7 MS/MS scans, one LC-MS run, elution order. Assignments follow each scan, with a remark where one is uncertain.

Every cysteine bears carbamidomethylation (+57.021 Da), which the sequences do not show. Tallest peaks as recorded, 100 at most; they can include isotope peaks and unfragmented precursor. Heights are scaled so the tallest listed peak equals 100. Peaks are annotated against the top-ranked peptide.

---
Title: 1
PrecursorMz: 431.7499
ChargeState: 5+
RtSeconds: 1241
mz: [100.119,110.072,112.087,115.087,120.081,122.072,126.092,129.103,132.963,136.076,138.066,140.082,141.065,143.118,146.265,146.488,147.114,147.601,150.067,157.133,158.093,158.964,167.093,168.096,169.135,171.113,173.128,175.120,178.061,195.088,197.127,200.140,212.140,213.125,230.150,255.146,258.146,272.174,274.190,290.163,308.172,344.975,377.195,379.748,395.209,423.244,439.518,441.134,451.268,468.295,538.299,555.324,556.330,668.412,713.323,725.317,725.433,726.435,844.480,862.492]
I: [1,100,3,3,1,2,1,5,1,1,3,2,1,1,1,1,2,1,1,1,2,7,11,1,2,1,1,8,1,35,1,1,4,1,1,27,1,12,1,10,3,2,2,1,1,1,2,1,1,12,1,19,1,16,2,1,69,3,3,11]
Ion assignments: no assignments
Candidate sequences: no confident match
Several fragments fit a peptide of similar m/z: HGISPVPR/2 at m/z 431.75, with 175.120 y1; 195.088 b2; 272.174 y2; 308.172 b3; 468.295 y4; 555.324 y5; 668.412 y6; 725.433 y7

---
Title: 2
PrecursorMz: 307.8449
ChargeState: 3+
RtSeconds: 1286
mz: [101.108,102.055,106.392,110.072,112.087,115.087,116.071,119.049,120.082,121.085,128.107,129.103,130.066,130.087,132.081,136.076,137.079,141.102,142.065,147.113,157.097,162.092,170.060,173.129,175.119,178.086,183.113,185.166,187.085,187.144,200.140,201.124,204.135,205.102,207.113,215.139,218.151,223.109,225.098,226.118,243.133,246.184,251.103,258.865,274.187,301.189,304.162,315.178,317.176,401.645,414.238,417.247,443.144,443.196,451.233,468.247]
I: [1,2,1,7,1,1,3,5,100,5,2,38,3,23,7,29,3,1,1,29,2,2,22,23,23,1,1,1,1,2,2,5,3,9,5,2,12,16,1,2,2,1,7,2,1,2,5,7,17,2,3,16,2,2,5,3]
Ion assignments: no assignments
Candidate sequences: unidentified

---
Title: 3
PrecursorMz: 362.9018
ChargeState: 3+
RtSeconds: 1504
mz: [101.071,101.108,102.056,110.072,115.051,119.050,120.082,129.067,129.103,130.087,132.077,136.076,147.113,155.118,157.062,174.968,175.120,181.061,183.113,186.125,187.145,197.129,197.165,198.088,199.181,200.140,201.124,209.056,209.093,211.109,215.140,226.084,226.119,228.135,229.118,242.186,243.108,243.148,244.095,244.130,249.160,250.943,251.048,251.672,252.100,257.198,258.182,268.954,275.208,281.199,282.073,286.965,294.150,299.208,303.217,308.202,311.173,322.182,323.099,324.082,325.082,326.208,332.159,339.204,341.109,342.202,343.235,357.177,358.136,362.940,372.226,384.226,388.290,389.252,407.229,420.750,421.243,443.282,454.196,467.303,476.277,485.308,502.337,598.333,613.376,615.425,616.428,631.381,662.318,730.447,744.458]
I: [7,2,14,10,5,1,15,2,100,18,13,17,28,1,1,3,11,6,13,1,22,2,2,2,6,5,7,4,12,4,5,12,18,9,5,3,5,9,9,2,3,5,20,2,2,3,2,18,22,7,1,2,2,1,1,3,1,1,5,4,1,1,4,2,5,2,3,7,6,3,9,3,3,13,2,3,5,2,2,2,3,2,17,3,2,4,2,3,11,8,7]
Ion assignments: 147.113 y1; 275.208 y2; 388.290 y3; 502.337 y4; 251.672 y4^2+; 631.381 y5; 744.458 y6; 343.235 b3; 129.103 y1-18; 130.087 y1-17; 257.198 y2-18; 258.182 y2-17; 485.308 y4-17; 613.376 y5-18; 326.208 b3-17; 101.108 a1; 102.056 immonium E
Candidate sequences:
1. KTLLENIKK	0.85
2. none of these	0.15

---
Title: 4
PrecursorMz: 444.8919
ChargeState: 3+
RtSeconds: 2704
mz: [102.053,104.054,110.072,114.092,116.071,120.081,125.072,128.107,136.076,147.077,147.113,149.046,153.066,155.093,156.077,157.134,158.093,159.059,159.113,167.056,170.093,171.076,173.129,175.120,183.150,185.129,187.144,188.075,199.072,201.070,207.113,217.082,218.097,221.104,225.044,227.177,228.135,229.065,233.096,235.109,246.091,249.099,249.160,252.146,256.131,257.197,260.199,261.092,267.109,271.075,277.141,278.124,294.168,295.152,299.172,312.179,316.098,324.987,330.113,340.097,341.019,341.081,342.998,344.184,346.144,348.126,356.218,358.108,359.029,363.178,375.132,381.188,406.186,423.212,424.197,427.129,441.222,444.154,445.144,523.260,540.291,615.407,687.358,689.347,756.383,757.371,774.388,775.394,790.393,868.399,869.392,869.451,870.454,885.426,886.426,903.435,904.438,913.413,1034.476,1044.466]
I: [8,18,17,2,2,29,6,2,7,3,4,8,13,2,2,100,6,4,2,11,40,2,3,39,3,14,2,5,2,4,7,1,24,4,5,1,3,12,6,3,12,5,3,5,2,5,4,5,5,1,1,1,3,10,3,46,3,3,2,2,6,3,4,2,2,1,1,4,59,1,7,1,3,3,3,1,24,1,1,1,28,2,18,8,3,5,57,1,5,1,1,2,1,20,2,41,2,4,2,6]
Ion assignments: no assignments
Candidate sequences: none found
Several fragments fit a peptide of similar m/z: AINMESFVEHR/3 at m/z 444.89, with 175.120 y1; 185.129 b2; 299.172 b3; 312.179 y2; 441.222 y3; 540.291 y4; 687.358 y5; 774.388 y6; 903.435 y7; 1034.476 y8

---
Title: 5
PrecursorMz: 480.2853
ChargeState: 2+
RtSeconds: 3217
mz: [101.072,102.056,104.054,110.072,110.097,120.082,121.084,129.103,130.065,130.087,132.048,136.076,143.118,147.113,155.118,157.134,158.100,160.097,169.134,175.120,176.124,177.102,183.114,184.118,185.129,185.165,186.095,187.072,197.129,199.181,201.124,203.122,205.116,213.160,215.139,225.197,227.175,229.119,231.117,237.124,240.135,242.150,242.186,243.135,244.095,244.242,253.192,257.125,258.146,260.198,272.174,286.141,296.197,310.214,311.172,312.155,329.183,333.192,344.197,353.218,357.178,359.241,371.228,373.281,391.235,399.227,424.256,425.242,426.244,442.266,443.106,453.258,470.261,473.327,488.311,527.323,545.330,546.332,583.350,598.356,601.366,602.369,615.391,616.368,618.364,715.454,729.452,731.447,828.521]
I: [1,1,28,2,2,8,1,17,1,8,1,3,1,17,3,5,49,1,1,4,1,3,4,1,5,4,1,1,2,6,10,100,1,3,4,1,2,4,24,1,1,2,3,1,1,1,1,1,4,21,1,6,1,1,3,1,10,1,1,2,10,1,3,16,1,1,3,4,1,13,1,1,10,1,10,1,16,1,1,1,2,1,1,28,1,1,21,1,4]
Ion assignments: no assignments
Candidate sequences: unidentified

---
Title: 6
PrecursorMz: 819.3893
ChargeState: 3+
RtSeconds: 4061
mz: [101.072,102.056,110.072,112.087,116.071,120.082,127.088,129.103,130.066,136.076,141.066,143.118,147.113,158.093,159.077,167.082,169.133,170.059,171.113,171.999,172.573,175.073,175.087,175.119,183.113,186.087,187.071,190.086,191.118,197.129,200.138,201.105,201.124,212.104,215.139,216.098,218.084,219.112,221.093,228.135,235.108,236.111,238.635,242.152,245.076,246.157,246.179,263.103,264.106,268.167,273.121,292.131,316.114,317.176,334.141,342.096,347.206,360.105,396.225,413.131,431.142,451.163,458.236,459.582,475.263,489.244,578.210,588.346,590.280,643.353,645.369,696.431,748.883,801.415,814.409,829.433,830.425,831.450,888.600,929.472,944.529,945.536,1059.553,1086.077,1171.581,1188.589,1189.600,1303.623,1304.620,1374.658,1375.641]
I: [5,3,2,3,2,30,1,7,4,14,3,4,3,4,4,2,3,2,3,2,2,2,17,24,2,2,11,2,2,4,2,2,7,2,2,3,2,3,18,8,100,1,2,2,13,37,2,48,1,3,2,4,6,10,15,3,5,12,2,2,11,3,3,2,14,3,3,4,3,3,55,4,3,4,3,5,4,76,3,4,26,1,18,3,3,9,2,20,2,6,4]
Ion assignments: no assignments
Candidate sequences: unknown
Several fragments fit a peptide of similar m/z: DFADEDIWGIQTAR/2 at m/z 818.89, with 175.119 y1; 246.157 y2; 263.103 b2; 334.141 b3; 347.206 y3; 475.263 y4; 578.210 b5; 588.346 y5; 645.369 y6; 831.450 y7; 944.529 y8; 1059.553 y9; 1303.623 y11; 1374.658 y12

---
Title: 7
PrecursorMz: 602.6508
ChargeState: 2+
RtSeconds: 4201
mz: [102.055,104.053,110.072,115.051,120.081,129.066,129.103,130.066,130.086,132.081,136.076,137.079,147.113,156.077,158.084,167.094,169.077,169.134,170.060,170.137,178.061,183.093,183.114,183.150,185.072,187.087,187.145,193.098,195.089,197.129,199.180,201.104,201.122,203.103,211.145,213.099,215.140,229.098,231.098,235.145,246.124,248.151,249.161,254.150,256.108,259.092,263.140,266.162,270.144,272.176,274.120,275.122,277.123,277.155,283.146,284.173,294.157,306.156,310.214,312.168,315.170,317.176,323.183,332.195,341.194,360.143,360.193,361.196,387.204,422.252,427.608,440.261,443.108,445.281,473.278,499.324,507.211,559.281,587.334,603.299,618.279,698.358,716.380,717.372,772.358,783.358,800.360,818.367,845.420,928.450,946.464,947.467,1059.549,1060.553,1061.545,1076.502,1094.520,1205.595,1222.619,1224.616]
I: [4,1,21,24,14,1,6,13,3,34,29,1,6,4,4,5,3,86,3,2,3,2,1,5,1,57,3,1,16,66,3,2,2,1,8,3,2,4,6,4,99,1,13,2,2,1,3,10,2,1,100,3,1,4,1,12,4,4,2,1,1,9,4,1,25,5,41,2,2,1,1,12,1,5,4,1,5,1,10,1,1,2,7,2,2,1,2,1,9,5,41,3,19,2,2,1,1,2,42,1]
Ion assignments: no assignments
Candidate sequences: no confident match
Several fragments fit a peptide of similar m/z: SWIPVYITEEFVGHK/3 at m/z 602.32, with 147.113 y1; 274.120 b2; 284.173 y2; 341.194 y3; 387.204 b3; 440.261 y4; 587.334 y5; 845.420 y7; 946.464 y8; 1059.549 y9

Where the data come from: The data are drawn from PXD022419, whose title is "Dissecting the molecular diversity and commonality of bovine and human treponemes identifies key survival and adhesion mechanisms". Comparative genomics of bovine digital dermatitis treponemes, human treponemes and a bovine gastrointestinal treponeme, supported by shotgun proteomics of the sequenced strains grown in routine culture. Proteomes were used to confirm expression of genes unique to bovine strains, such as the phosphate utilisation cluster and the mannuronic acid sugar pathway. The sample: material: cell pellet. Digestion enzyme: trypsin. Spectra from Q Exactive.